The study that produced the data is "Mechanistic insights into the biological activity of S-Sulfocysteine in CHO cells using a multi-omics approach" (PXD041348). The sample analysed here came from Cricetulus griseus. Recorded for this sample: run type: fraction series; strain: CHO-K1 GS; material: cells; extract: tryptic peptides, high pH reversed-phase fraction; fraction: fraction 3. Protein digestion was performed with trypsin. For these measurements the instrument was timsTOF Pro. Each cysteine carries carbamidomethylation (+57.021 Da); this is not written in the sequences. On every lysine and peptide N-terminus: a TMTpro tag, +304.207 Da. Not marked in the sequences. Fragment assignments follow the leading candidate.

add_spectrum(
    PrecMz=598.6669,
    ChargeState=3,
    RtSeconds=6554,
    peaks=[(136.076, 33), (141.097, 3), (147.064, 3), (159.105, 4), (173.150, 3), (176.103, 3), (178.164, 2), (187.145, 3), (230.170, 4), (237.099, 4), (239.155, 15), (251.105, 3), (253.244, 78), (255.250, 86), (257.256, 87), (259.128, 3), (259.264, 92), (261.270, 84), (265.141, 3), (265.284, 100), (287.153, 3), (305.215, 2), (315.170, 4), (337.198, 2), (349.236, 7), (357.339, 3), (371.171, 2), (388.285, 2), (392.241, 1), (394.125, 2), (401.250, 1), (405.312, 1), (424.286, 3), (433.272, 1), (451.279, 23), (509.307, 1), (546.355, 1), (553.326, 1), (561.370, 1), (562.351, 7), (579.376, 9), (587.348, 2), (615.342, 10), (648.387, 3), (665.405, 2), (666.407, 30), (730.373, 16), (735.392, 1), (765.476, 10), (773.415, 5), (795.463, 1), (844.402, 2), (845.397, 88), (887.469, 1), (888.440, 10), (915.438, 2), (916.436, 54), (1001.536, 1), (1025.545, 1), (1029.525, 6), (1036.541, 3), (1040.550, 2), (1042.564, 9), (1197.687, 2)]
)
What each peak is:
136.076 → immonium Y
305.215 → intact tag
394.125 → YDD internal
424.286 → a_1
561.370 → y_2-H2O
562.351 → y_2-NH3
579.376 → y_2
587.348 → a_2
615.342 → b_2
666.407 → y_3
730.373 → b_3
765.476 → y_4
845.397 → b_4
888.440 → a_5
916.436 → b_5
1029.525 → b_6
Top hit: FYDDAIVSQK (0.99)
Mods: only the fixed ones; Molecular formula: C70[13C]14H130N14[15N]4O24; Calculated mass: 1792.9856 Da; Precursor error: -3.8 ppm; Share of listed intensity explained: 30%; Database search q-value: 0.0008; Observed mass: 1792.979 Da